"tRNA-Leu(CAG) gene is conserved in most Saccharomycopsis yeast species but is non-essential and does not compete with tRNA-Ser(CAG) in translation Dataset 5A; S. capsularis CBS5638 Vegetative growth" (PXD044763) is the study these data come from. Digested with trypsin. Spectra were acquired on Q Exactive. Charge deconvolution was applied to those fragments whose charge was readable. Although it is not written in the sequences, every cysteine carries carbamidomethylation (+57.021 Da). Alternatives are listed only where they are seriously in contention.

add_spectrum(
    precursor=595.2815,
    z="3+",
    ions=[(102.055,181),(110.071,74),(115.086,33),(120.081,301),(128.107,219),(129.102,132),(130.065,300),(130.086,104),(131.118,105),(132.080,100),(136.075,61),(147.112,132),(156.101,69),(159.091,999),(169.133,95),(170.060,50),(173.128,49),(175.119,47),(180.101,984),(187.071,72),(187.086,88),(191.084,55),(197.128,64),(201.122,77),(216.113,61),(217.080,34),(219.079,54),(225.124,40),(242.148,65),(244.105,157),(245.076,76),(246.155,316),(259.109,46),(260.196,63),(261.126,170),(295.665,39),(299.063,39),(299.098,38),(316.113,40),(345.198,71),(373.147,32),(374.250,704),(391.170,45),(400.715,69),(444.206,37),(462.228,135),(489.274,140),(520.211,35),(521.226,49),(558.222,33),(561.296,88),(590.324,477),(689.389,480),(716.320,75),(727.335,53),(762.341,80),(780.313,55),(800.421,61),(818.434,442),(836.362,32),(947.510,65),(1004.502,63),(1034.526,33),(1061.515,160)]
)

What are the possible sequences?
IMADEYGWEVTDARK [very high]

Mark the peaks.
102.055 [imm(E)], 129.102 [y1-H2O], 130.086 [y1-NH3], 136.075 [imm(Y)], 147.112 [y1], 159.091 [imm(W)], 173.128 [internal-VT-CO], 187.071 [internal-AD], 201.122 [internal-VT], 216.113 [internal-GW-CO], 217.080 [internal-TD], 244.105 [internal-GW], 245.076 [internal-DE], 295.665 [y5²⁺], 316.113 [internal-ADE], 345.198 [y6²⁺], 373.147 [internal-GWE], 374.250 [y3], 400.715 [y7-H2O²⁺], 489.274 [y4], 590.324 [y5], 689.389 [y6], 780.313 [b7], 800.421 [y7-H2O], 818.434 [y7], 1004.502 [y8], 1061.515 [y9]

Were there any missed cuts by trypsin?
n = 1; after R14.

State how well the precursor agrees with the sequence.
Against the calculated m/z of 595.2822, the error is -1.1 ppm.